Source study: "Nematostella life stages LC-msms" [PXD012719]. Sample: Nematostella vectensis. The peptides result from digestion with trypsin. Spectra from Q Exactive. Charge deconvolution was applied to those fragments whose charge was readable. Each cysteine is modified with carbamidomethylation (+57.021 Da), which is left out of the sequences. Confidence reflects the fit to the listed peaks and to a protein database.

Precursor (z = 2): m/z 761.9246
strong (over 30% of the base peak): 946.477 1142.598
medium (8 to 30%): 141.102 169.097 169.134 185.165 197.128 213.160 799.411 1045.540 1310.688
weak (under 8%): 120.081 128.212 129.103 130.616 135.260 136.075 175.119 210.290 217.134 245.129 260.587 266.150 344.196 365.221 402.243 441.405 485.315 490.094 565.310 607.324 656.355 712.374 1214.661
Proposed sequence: LVPAPVFSFYLNR
Assignment confidence: 0.99
Next best: none found
Formula: C75H111N17O17
Calculated mass: 1521.8344 Da
Explained intensity: 92%
Source protein: Peptidase A1 domain-containing protein (NEMVEDRAFT_v1g81470, A7RH56)
Organism: Nematostella vectensis
Observed mass: 1521.835 Da
Residues the ladder does not order: L1-V2, L11-N12
Peak identities:
ion	m/z
y(9)	1142.598
y(7)	946.477
internal-VP-CO	169.134
internal-PA	169.097
internal-VP	197.128
internal-PA-CO	141.102
y(6)	799.411
a(2)	185.165
y(11)	1310.688
y(8)	1045.540
b(2)	213.160
y(4)	565.310
y(5)	712.374
internal-PVF	344.196
Y immonium	136.075
internal-VPAP	365.221
y(1)	175.119
internal-PAP	266.150
y(3)	402.243
F immonium	120.081
y(10)^2	607.324